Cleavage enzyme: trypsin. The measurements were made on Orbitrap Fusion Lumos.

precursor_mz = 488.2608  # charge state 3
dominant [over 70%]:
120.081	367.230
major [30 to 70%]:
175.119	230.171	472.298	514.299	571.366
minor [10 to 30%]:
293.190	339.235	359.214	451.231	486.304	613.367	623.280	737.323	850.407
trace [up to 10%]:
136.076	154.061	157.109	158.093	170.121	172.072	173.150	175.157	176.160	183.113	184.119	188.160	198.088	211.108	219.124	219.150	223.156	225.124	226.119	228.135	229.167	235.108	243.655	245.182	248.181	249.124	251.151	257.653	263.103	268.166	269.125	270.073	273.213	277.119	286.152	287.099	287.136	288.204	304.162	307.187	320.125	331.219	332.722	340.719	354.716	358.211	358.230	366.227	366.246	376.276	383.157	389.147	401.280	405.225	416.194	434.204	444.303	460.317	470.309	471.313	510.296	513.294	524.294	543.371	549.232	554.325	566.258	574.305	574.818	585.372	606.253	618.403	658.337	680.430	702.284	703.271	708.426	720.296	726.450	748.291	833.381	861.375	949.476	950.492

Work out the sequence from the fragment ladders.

Precursor m/z 488.2608, charge 3+, neutral mass 1461.761 Da.

y series, C-terminal residue first, counted from water plus a proton (19.018):
y1 175.119: +156.101 = R
y2 304.162: +129.043 = E
y3 451.231: +147.069 = F
y4 566.258: +115.027 = D
y5 623.280: +57.022 = G
y6 737.323: +114.043 = N
y7 850.407: +113.084 = L/I
y8 949.476: +99.069 = V
The whole peptide (MH+) lies 513.29 above the last y ion, matching a gap, perhaps F + H, after taking off the terminal +229.16

b-ion series, N-terminus onward, starting at 1.007 (a proton):
b1 367.230: +366.223 = H with the terminal +229.16
b2 514.299: +147.069 = F
b3 613.367: +99.068 = V
b4 726.450: +113.083 = L/I

Sequence matched: (+229.16)-HFVLNGDFER (theoretical mass 1461.757 Da). Note that the steps do not separate L from I.

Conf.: 99%
Fragment assignments: 367.230: b1+, 120.081: F immonium, 514.299: b2+, 230.171: whole tag, 175.119: y1+, 451.231: y3+, 737.323: y6+, 613.367: b3+, 339.235: a1+, 486.304: a2+, 623.280: y5+, 850.407: y7+, 720.296: y6-NH3+, 257.653: b2++, 158.093: y1-NH3+, 184.119: b1++, 585.372: a3+, 277.119: internal FE, 287.099: internal NGD, 172.072: internal NG, 434.204: y3-NH3+, 833.381: y7-NH3+, 287.136: y2-NH3+, 249.124: internal FE-CO, 304.162: y2+, 566.258: y4+, 235.108: internal DF-CO, 320.125: internal GDF, 286.152: y2-H2O+, 226.119: y3++, 726.450: b4+, 157.109: y1-H2O+, 549.232: y4-NH3+, 949.476: y8+, 228.135: internal LN, 606.253: y5-NH3+, 263.103: internal DF, 307.187: b3++